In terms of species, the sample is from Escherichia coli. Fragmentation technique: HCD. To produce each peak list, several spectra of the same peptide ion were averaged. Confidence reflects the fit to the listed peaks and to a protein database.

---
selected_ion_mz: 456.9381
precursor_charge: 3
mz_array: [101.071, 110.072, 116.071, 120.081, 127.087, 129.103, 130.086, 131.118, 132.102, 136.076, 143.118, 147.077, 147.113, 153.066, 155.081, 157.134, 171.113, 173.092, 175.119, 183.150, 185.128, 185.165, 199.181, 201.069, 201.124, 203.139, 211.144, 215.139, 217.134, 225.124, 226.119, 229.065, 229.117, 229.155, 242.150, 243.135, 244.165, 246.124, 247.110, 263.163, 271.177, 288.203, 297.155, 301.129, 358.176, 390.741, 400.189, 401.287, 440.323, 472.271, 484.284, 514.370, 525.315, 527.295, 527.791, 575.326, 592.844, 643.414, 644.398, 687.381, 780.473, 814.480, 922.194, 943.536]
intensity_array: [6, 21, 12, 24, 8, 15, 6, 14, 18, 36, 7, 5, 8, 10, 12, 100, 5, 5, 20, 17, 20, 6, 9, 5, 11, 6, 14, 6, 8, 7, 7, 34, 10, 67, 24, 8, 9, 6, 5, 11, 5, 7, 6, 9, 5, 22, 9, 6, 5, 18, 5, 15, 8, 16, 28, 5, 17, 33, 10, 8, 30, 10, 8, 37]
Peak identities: 175.119 [y1 +R], 288.203 [y2 +L], 401.287 [y3 +I], 514.370 [y4 +L], 643.414 [y5 +E], 780.473 [y6 +H], 390.741 [y6++], 943.536 [y7 +Y], 472.271 [y7++], 592.844 [y9++ +IQ], 185.128 [b2 +AI], 271.177 [y2-NH3], 527.295 [y8-H2O++], 527.791 [y8-NH3++], 157.134 [a2], 215.139 [EL-CO internal], 225.124 [EL-H2O internal], 242.150 [IQ internal], 243.135 [EL internal], 301.129 [YH internal], 101.071 [imm Q], 110.072 [imm H], 136.076 [imm Y]
Best hit: AIIQYHELILR, almost certain
Elemental formula: C64H105N17O16 | Theoretical neutral mass: 1367.7925 Da | Bond coverage: 8 of 10 | Residues the ladder does not order: A1-I2, I3-Q4